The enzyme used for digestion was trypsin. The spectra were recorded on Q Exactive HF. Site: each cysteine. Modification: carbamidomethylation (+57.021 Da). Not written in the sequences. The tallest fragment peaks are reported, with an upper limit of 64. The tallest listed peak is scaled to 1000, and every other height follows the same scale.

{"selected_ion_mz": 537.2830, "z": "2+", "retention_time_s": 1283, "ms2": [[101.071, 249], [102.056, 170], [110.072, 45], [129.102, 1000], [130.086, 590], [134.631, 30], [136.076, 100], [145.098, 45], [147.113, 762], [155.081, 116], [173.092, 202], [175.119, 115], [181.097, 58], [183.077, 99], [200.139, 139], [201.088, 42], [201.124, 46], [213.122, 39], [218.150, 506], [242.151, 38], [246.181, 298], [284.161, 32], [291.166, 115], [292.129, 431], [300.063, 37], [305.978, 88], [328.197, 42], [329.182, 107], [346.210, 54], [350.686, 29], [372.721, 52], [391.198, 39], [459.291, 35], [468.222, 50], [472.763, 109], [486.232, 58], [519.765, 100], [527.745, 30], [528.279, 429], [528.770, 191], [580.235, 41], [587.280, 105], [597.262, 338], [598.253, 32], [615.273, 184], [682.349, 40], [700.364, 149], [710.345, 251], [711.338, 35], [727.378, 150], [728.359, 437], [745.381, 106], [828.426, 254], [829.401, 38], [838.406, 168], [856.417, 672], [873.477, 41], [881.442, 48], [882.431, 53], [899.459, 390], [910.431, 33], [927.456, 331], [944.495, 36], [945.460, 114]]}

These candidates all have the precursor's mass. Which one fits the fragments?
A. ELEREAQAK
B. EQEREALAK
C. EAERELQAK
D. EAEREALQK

C, EAERELQAK. Matches among the b and y ions: 8 for A, 5 for B, 13 for C and 9 for D.

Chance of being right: 99%
Matched peaks:
129.10  y1-H2O
147.11  y1
856.42  b7
130.09  y1-NH3
218.15  y2
728.36  b6
528.28  precursor-H2O++
899.46  a8
597.26  b5-H2O
927.46  b8
828.43  a7
710.35  b6-H2O
101.07  imm(Q)
173.09  a2
528.77  precursor-NH3++
615.27  b5
102.06  a1
838.41  b7-H2O
700.36  a6
200.14  y2-H2O
472.76  y8++
329.18  y3-NH3
587.28  a5
183.08  b2-H2O
486.23  b4
346.21  y3
372.72  y6++
468.22  b4-H2O
201.12  y2-NH3
328.20  y3-H2O
201.09  b2
873.48  y7
242.15  internal LQ
459.29  y4
711.34  b6-NH3
910.43  b8-NH3
598.25  b5-NH3